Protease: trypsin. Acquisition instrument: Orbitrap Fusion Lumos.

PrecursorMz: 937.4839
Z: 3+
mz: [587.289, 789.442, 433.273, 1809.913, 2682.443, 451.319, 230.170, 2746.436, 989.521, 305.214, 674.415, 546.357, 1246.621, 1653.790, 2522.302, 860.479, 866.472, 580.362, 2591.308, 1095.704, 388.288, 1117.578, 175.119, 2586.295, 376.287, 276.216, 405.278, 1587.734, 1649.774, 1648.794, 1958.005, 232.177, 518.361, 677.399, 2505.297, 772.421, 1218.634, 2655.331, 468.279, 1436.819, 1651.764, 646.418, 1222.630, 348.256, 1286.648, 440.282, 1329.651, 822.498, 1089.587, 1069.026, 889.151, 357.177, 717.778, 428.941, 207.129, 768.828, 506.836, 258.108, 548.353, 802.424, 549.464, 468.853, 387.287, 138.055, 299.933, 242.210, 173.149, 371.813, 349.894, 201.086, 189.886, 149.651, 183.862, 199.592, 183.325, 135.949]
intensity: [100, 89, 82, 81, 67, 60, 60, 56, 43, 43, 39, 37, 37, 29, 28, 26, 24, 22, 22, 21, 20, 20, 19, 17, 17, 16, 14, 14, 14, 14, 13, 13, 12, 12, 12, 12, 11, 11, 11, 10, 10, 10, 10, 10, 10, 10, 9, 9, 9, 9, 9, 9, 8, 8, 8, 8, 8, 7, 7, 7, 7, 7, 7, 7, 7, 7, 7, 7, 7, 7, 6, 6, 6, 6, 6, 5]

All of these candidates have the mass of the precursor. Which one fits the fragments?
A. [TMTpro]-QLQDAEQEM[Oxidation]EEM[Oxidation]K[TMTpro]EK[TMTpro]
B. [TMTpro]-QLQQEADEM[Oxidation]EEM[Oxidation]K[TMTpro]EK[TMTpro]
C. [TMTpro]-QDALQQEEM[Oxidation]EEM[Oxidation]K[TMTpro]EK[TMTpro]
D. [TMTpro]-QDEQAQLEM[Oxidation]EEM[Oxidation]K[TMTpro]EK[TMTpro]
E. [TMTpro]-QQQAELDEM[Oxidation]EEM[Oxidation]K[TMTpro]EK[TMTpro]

[TMTpro]-QLQDAEQEM[Oxidation]EEM[Oxidation]K[TMTpro]EK[TMTpro], option A. Matched b and y ions by option: 12 for A, 10 for B, 8 for C, 7 for D and 7 for E.

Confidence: near certain, 99%
What each peak is:
cleaved tag	305.21
internal LQD	357.18
a1	405.28
b1	433.27
y1	451.32
y3 2+	506.84
a2	518.36
b2	546.36
y2	580.36
a3	646.42
b3	674.42
b4-NH3	772.42
b4	789.44
b5	860.48
b6	989.52
y12 2+	1069.03
a7	1089.59
y4-CH4SO	1095.70
b7	1117.58
a8	1218.63
b8	1246.62
b11-CH4SO	1587.73
y11-CH4SO	1958.01